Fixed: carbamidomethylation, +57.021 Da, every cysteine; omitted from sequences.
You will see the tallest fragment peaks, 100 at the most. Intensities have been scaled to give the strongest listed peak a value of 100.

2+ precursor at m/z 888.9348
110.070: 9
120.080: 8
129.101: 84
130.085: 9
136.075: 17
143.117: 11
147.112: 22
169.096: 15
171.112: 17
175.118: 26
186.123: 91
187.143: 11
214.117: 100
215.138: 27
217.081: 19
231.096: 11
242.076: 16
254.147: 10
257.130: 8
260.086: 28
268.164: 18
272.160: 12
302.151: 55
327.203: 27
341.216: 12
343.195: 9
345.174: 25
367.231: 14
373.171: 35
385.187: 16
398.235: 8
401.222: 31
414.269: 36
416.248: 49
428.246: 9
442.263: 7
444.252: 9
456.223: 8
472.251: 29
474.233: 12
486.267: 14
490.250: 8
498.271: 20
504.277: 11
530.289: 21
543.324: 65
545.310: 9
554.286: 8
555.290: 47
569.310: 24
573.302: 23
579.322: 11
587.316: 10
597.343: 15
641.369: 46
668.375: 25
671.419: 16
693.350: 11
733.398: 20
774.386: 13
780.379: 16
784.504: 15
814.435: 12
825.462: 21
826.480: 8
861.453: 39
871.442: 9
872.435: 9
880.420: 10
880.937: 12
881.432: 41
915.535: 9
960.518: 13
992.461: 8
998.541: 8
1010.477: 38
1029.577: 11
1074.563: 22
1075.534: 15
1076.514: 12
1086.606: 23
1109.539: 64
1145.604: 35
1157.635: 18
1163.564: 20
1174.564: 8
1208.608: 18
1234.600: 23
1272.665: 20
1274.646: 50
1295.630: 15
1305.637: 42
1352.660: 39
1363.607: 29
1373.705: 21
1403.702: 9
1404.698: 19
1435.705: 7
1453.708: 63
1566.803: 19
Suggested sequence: DSGLVAASFDERDPAVK
Confidence: probable
Chemical formula: C76H121N21O28; Calculated monoisotopic mass: 1775.8690 Da; Precursor error: -7.8 ppm; Backbone bonds with an ion: 8 of 16; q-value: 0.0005; Measured neutral mass: 1775.855 Da
Fragment assignments:
147.112: y1 +K
414.269: y4 +PAV
814.435: y7 +ERD
1163.564: y10 +SFD
1234.600: y11 +A
1305.637: y12 +A
1404.698: y13 +V
260.086: b3 +DSG
373.171: b4 +L
1363.607: b13
129.101: y1-H2O
130.085: y1-NH3
668.375: y6-NH3
242.076: b3-H2O
345.174: a4
880.420: prec-NH3(2+)
120.080: imm F

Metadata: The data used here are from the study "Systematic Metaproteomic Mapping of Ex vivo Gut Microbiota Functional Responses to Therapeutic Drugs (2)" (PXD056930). Sample details: organism: human gut metagenome; material: feces (ex vivo cultured gut microbiota). Digestion was done with trypsin. Mass spectrometer Orbitrap Exploris 480, fragmentation HCD.